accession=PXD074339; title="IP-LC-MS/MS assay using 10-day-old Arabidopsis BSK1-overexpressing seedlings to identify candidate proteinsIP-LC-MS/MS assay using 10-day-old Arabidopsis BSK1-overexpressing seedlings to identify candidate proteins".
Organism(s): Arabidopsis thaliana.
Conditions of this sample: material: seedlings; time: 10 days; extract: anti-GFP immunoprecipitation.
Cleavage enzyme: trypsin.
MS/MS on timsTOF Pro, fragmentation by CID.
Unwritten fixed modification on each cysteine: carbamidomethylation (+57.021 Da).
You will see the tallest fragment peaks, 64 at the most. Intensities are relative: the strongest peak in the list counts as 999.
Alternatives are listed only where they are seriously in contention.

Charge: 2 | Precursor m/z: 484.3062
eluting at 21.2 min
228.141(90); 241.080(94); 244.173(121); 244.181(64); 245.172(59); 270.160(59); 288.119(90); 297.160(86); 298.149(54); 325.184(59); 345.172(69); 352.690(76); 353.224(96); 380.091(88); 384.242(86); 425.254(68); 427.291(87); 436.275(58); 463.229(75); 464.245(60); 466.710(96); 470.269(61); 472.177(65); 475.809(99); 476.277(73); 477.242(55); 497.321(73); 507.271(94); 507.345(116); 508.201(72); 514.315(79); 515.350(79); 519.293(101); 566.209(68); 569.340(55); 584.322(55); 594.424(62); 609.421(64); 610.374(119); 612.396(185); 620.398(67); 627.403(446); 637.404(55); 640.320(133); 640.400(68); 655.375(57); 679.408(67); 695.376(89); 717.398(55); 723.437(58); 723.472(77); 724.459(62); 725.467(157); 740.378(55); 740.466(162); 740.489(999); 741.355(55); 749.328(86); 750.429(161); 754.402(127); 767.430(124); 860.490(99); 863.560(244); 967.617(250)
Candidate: NLLLRNPK
Confidence in the match: near certain
Modifications: none; Elemental formula: C43H78N14O11; Monoisotopic mass: 966.5974 Da; Precursor mass error: +0.4 ppm; Share of listed intensity explained: 32%; Cleavages seen: 5 of 7; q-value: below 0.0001
Annotation:
514.315 → y4
627.403 → y5
740.489 → y6
427.291 → y7^2
228.141 → b2
724.459 → b6
610.374 → y5-NH3
967.617 → precursor
384.242 → internal LRN